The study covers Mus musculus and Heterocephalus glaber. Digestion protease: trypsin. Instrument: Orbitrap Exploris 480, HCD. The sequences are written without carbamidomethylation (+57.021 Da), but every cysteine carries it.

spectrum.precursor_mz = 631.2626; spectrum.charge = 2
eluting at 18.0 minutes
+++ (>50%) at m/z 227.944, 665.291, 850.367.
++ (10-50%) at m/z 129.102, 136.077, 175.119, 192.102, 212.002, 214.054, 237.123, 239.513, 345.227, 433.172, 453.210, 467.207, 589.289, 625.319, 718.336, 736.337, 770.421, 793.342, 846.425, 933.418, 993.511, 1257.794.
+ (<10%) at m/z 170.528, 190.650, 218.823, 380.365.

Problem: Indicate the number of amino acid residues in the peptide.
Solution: It has 11 residues.

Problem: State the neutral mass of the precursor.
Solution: Evaluating 2 × (m/z − 1.00728) gives 1260.511 Da.

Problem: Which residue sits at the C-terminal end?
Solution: R = arginine.

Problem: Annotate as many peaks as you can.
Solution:
m/z 175.12: y1
m/z 453.21: y3
m/z 665.29: y5
m/z 736.34: y6
m/z 793.34: y7
m/z 850.37: y8
m/z 237.12: a2
m/z 136.08: Imm-Y

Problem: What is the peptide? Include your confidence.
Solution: YTM(+15.99)GGAPDYDR
How sure: 0.99

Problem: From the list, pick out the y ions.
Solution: y1, y3, y5, y6, y7 and y8.

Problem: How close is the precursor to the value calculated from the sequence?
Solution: Calc. m/z 631.2613, error +2.0 ppm.

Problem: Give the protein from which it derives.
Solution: Glutathione S-transferase (LOC101705794, G5BQX2, Heterocephalus glaber), residues 33 to 43.

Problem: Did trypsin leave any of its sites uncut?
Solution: None were missed.